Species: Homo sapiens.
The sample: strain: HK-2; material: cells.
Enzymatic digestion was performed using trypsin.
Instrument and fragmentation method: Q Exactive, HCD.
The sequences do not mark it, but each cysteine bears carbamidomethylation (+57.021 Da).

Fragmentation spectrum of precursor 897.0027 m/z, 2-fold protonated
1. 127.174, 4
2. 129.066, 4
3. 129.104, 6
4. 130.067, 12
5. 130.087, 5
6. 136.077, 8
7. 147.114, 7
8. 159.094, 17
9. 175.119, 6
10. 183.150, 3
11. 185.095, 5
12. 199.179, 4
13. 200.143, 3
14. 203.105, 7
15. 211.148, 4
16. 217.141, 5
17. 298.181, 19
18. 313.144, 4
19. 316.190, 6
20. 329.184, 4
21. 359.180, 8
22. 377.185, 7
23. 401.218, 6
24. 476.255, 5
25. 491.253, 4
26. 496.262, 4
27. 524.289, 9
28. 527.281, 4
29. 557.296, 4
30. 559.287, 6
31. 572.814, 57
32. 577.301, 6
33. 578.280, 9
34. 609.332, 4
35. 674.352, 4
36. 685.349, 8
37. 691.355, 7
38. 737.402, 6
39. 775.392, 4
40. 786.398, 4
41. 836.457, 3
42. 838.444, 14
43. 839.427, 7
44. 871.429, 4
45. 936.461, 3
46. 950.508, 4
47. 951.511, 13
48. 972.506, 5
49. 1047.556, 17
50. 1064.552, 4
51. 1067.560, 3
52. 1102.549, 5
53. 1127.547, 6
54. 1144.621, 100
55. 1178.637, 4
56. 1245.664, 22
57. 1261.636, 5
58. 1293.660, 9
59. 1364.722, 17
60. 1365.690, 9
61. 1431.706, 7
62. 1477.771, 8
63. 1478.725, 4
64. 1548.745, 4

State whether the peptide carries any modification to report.
Negative.

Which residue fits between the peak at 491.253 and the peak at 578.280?
The separation is 87.027, consistent with serine (S) at residue mass 87.032.

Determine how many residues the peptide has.
The peptide has 16 residues.

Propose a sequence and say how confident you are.
TTIIADNIIFLSDQTK, probability 0.99

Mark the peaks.
129.104 is y(1)-18, 130.087 is y(1)-17, 147.114 is y(1), 185.095 is b(2)-18, 203.105 is b(2), 298.181 is b(3)-18, 316.190 is b(3), 476.255 is y(8)^2, 491.253 is y(4), 524.289 is y(9)-17^2, 578.280 is y(5), 674.352 is y(12)-17^2, 691.355 is y(6), 838.444 is y(7), 951.511 is y(8), 1047.556 is y(9)-17, 1178.637 is y(10), 1293.660 is y(11), 1364.722 is y(12), 1477.771 is y(13)